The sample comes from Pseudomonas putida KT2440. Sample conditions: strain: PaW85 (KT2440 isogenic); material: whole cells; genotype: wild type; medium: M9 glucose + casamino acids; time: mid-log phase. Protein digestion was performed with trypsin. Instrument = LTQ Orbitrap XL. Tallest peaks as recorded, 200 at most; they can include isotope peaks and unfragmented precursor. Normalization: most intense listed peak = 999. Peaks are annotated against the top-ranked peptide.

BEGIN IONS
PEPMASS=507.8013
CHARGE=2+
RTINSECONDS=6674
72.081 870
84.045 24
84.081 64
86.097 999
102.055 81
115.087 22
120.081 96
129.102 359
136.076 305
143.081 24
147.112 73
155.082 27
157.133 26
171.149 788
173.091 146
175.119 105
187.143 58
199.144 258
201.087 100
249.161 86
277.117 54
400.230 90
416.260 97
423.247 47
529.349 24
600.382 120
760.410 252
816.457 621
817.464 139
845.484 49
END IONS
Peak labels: 86.097 [Imm-L/I] | 72.081 [Imm-V] | 171.149 [a2] | 816.457 [y8] | 199.144 [b2] | 173.091 [internal-EA-CO] | 817.464 [y8 isotope] | 600.382 [y6] | 175.119 [y1] | 201.087 [internal-EA] | 416.260 [y4] | 102.055 [Imm-E] | 84.045 [Imm-E-H2O] | 529.349 [y5]
Matches:
* VVSEALGALR [secure, 99%]
PTMs: none | Mass error: +1.1 ppm | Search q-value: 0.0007 | Protein match: Aspartate--tRNA(Asp/Asn) ligase (aspS, Q88NJ4) | Protein positions: 404-413 | Organism: Pseudomonas putida | Measured neutral mass: 1013.588 Da | Order taken from the database: S3-E4, G7-L9